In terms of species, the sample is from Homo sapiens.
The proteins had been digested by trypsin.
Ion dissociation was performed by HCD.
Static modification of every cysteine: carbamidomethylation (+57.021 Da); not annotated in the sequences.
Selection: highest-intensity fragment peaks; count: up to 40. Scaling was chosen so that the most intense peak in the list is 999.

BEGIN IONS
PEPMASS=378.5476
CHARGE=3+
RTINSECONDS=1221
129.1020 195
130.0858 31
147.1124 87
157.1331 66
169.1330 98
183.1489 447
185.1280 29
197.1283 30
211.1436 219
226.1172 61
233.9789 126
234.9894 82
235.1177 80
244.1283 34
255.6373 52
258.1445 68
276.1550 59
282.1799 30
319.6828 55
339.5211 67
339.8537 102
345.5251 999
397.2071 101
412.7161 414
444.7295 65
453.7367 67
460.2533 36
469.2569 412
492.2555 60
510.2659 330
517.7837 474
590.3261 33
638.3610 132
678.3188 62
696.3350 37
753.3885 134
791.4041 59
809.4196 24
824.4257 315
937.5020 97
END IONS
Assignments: 147.1124 y1 +K; 276.1550 y2 +E; 510.2659 y4 +PH; 255.6373 y4++; 638.3610 y5 +K; 319.6828 y5++; 753.3885 y6 +D; 824.4257 y7 +A; 412.7161 y7++; 937.5020 y8 +L; 469.2569 y8++; 517.7837 y9++ +P; 345.5251 y9+++; 197.1283 b2 +VP; 129.1020 y1-H2O; 130.0858 y1-NH3; 258.1445 y2-H2O; 492.2555 y4-H2O; 460.2533 y8-H2O++; 169.1330 a2; 157.1331 internal LA-CO; 183.1489 internal PL-CO; 185.1280 internal LA; 211.1436 internal PL; 235.1177 internal PH; 244.1283 internal DK; 282.1799 internal PLA; 397.2071 internal PLAD
ID: VPLADKPHEK
P(correct): 99%
Modified residues: none; Elemental formula: C51H84N14O15; Theoretical neutral mass: 1132.6241 Da; Precursor mass error: -2.7 ppm